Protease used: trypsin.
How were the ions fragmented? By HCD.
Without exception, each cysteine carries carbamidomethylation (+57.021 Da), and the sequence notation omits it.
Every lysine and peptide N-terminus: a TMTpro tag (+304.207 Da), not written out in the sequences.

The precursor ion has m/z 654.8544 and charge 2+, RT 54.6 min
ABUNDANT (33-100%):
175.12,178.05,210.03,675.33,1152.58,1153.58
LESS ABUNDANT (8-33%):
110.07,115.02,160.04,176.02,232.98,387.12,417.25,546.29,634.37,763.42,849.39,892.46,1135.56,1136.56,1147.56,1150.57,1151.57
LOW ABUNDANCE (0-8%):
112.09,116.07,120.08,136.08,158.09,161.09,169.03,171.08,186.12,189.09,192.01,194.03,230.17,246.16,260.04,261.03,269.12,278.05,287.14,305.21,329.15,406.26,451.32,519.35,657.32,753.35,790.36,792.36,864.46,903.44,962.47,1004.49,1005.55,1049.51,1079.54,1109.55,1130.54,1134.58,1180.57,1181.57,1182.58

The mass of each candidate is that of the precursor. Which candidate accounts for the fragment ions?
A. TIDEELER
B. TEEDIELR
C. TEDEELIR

Answer: A
The matched b and y ions number 13 for A, 6 for B and 4 for C.

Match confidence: 99%
Fragment matches:
  175.12 y1
  417.25 y3
  546.29 y4
  675.33 y5
  790.36 y6
  903.44 y7
  406.26 b1
  519.35 b2
  634.37 b3
  763.42 b4
  892.46 b5
  1005.55 b6
  1134.58 b7
  158.09 y1-NH3
  287.14 y2-NH3
  657.32 y5-H2O
  864.46 a5
  112.09 imm(R-NH3)
  305.21 whole tag